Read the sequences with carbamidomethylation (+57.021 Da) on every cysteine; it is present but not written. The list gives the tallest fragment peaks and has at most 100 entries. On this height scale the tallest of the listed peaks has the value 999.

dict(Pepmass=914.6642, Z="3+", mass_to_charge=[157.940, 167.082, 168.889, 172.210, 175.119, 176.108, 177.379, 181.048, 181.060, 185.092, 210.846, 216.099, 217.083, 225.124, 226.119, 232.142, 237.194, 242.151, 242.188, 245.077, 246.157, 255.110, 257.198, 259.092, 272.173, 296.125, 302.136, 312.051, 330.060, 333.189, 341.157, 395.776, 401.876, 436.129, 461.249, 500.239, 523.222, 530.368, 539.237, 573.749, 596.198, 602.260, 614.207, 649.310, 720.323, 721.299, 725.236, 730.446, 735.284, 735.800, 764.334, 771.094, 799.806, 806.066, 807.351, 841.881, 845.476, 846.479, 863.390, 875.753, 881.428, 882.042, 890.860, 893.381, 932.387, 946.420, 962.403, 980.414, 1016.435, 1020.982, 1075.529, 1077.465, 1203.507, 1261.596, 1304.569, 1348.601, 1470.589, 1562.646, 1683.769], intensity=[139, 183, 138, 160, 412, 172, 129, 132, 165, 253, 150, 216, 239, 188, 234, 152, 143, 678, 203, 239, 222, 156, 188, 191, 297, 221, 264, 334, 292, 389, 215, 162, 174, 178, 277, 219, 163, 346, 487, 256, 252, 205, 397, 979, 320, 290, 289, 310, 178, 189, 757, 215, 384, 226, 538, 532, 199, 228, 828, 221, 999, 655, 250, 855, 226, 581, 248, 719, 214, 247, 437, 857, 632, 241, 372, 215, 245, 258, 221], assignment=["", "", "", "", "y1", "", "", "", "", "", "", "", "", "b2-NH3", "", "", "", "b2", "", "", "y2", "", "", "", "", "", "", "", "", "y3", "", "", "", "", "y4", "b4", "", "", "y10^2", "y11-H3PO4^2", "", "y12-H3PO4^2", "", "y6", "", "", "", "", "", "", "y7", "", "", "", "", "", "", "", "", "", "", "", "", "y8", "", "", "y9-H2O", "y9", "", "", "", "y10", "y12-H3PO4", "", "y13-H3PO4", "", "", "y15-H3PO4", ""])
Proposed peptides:
- LQEEGGGS[Phospho]DEEETGS[Phospho]PSEDGMQSAR: 98%
Modifications: phosphorylation on S8 and phosphorylation on S15 | Calculated mass: 2740.9685 Da | Mass error: +0.8 ppm | Bonds covered: 11 of 24 | Precursor neutral mass: 2740.971 Da

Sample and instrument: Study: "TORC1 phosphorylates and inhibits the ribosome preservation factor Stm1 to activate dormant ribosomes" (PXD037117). Organisms in this study: Saccharomyces cerevisiae and Homo sapiens. Acquisition instrument: Orbitrap Fusion Lumos.